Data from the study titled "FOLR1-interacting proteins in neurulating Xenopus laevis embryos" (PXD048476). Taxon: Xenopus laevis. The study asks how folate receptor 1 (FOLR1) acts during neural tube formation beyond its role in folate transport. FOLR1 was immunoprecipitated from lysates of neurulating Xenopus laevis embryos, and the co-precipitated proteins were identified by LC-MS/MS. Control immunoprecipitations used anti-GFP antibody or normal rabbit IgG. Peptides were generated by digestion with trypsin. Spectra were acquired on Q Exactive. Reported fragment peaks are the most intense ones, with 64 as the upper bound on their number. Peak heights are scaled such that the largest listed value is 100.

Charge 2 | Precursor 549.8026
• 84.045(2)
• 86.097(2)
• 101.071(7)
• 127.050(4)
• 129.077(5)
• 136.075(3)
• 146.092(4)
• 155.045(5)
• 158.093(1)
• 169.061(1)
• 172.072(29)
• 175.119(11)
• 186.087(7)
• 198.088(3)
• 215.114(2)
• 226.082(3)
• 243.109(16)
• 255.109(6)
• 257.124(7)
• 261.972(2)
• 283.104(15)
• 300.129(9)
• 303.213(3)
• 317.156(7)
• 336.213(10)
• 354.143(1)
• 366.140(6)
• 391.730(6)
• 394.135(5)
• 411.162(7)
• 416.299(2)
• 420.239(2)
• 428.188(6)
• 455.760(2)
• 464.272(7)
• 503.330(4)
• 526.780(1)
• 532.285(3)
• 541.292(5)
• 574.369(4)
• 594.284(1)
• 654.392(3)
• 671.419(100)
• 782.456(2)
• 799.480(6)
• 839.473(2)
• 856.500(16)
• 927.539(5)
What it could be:
1. GNAGQPASIKR - almost certain, 99%
Molecular formula: C45H79N17O15
Precursor mass error: -3.2 ppm
Share of listed intensity explained: 85%
Bonds covered: 9 of 10
Precursor neutral mass: 1097.591 Da
Stretches of unproven order: G1-N2
Annotated peaks: 84.05 -> Imm-Q-NH3 | 86.10 -> Imm-L/I | 101.07 -> Imm-Q | 155.05 -> b2-NH3 | 158.09 -> y1-NH3 | 172.07 -> b2 | 175.12 -> y1 | 186.09 -> NA internal | 215.11 -> a3 | 226.08 -> b3-NH3 | 243.11 -> b3 | 257.12 -> AGQ internal | 283.10 -> b4-NH3 | 300.13 -> b4 | 303.21 -> y2 | 336.21 -> y6^2 | 391.73 -> y7-NH3^2 | 411.16 -> b5-NH3 | 416.30 -> y3 | 420.24 -> y8-NH3^2 | 428.19 -> b5 | 455.76 -> y9-NH3^2 | 464.27 -> y9^2 | 503.33 -> y4 | 541.29 -> parent-NH3^2 | 574.37 -> y5 | 654.39 -> y6-NH3 | 671.42 -> y6 | 782.46 -> y7-NH3 | 799.48 -> y7 | 839.47 -> y8-NH3 | 856.50 -> y8 | 927.54 -> y9